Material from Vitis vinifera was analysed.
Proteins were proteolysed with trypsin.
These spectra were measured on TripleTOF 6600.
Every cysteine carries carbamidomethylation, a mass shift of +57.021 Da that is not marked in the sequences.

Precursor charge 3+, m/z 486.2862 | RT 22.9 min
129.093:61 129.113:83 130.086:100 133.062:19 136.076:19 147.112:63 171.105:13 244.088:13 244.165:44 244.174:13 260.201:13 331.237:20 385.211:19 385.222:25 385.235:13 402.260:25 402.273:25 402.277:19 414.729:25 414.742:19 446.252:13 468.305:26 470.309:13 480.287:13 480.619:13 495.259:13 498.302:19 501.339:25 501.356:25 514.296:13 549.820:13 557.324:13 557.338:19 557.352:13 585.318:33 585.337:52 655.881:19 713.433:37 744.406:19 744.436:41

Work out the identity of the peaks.
130.086 is y1-17 | 129.113 is imm(R) | 147.112 is y1 | 585.337 is b5 | 744.436 is y7 | 713.433 is b6 | 385.222 is b3 | 402.273 is y4 | 414.729 is b7^2 | 501.339 is y5 | 331.237 is y3 | 498.302 is b4 | 557.338 is a5 | 655.881 is b12^2 | 260.201 is y2 | 385.235 is y4-17 | 470.309 is a4 | 480.287 is y9^2 | 480.619 is parent-17^3

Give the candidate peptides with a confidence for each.
IRDISKDQVAALK
Assignment confidence: high